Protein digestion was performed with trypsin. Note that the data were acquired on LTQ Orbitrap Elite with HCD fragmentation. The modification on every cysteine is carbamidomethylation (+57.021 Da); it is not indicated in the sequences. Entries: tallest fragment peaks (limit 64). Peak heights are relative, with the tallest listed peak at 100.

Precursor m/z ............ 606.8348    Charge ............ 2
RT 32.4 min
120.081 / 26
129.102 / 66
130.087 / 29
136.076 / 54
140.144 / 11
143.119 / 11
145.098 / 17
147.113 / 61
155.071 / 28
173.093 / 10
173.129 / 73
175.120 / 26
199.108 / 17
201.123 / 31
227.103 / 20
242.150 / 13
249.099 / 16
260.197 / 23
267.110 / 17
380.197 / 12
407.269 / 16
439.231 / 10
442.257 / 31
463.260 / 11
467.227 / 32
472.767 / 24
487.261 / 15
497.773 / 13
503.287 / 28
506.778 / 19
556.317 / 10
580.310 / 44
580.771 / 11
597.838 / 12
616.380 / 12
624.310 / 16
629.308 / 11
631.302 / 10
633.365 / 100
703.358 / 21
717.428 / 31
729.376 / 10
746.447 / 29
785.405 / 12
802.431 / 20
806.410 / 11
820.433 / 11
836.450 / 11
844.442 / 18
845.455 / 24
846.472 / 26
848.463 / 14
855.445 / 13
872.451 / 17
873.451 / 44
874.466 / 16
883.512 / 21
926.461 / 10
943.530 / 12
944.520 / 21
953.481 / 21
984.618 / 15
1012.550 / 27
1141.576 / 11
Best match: TVEHIPEFIK - confident, 99%
Modified residues: none; Formula: C57H89N13O16; Theoretical neutral mass: 1211.6550 Da; Explained intensity: 55%; Cleavages seen: 8 of 9; Neutral mass: 1211.655 Da; Order not fixed by the main ion series: P6-E7
Peak labels:
147.113,y1 +K
260.197,y2 +I
407.269,y3 +F
633.365,y5 +PE
746.447,y6 +I
883.512,y7 +H
442.257,y7++
1012.550,y8 +E
506.778,y8++
556.317,y9++ +V
201.123,b2 +TV
467.227,b4 +EH
580.310,b5 +I
806.410,b7 +PE
953.481,b8 +F
129.102,y1-H2O
130.087,y1-NH3
497.773,y8-H2O++
173.129,a2
439.231,a4
597.838,p-H2O++
199.108,internal PE-CO
227.103,internal PE
249.099,internal EH-H2O
267.110,internal EH
380.197,internal EHI
487.261,internal IPEF
120.081,imm. F